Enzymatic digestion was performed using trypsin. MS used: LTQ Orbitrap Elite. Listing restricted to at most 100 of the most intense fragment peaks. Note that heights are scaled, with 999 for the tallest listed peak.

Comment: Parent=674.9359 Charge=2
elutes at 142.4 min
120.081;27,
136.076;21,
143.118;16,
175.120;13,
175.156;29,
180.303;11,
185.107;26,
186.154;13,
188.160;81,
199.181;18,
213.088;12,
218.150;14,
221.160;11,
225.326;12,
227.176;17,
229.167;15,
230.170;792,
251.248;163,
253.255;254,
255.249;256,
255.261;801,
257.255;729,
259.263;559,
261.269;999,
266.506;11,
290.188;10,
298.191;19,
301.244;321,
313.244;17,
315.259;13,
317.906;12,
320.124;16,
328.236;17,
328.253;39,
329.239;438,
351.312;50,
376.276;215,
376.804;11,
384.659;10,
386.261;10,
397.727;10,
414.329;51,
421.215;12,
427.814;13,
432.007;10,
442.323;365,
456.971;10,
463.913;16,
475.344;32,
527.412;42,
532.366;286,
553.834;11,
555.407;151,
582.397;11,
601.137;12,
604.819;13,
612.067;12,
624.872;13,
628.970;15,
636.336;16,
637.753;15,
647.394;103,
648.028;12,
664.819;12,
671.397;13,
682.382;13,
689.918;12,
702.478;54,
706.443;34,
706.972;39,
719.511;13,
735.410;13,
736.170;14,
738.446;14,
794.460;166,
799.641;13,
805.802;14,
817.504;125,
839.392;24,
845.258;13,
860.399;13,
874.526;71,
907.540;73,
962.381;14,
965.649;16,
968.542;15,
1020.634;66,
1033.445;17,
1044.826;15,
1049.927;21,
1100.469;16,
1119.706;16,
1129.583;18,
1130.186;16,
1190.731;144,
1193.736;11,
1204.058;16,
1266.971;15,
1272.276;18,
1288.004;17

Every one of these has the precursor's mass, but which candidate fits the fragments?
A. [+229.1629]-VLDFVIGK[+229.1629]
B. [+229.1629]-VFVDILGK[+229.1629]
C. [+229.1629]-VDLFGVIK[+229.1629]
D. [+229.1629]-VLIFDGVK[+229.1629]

D, that is, [+229.1629]-VLIFDGVK[+229.1629].

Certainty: very likely, 95%
Annotation: 376.276 = y1 | 475.344 = y2 | 532.366 = y3 | 647.394 = y4 | 794.460 = y5 | 907.540 = y6 | 1020.634 = y7 | 329.239 = b1 | 442.323 = b2 | 555.407 = b3 | 702.478 = b4 | 817.504 = b5 | 874.526 = b6 | 301.244 = a1 | 414.329 = a2 | 527.412 = a3 | 320.124 = int(FDG) | 120.081 = F immonium | 230.170 = tag ion